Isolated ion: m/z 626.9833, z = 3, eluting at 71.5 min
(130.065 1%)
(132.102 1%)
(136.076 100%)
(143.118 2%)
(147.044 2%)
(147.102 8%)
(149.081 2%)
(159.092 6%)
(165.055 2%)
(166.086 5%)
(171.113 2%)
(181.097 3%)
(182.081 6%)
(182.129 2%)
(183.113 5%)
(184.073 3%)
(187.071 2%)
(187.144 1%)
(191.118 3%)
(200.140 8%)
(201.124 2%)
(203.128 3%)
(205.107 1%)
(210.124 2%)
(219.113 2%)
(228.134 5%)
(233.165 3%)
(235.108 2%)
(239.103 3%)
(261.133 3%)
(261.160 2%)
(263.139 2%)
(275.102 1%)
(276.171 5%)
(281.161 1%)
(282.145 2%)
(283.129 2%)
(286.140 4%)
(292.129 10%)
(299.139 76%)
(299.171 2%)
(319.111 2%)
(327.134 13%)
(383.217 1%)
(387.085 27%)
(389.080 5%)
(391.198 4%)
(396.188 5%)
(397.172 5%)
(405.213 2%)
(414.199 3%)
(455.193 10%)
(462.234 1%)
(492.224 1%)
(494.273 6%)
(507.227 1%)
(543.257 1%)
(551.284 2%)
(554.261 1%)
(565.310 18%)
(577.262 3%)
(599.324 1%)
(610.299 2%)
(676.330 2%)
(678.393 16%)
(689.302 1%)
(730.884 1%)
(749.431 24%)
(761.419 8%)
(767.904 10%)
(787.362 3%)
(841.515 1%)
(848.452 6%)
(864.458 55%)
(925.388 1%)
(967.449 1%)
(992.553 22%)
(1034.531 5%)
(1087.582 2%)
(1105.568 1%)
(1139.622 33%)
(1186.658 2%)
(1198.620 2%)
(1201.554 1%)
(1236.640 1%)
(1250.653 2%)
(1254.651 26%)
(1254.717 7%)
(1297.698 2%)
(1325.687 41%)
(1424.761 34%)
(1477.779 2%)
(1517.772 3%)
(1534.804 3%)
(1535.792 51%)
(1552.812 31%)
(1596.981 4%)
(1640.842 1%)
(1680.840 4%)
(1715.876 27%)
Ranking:
1) YYQVADFKDALARVYG (secure, 99%)
Modifications: none
Precursor mass error: -1.7 ppm
Backbone bonds with an ion: 13 of 15
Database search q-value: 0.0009
From protein: Ribonuclease T2 (RNASET2, O00584)
Species: Homo sapiens
Observed mass: 1877.928 Da
Peak annotations:
m/z 136.08: immonium Y
m/z 143.12: internal VA-CO
m/z 171.11: internal VA
m/z 187.07: internal AD
m/z 200.14: internal QV-CO
m/z 228.13: internal QV
m/z 239.10: y2
m/z 263.14: internal VY
m/z 276.17: internal FK
m/z 286.14: internal VAD
m/z 292.13: internal YQ
m/z 299.14: a2
m/z 299.17: internal QVA
m/z 327.13: b2
m/z 391.20: internal YQV
m/z 414.20: internal QVAD
m/z 455.19: b3
m/z 462.23: internal YQVA
m/z 494.27: y4
m/z 554.26: b4
m/z 565.31: y5
m/z 678.39: y6
m/z 749.43: y7
m/z 767.90: y14-H2O++
m/z 864.46: y8
m/z 992.55: y9
m/z 1139.62: y10
m/z 1201.55: b10
m/z 1236.64: y11-H2O
m/z 1254.65: y11
m/z 1325.69: y12
m/z 1424.76: y13
m/z 1534.80: y14-H2O
m/z 1535.79: y14-NH3
m/z 1552.81: y14
m/z 1640.84: b14
m/z 1715.88: y15

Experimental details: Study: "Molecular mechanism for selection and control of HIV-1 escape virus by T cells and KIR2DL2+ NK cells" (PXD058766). The study covers Homo sapiens and Human immunodeficiency virus 1. Sample conditions: strain: CD4.221-C*12:02; material: B lymphoblastoid cells; treatment: HIV-1 NL4-3 PolV472A infection; genotype: virus Pol V472A mutant; time: 3 days post infection; extract: HLA class I peptides (W6/32 immunoprecipitation); fraction: even fraction pool. No digest: the peptides were measured without adding a protease. Which instrument? Q Exactive HF.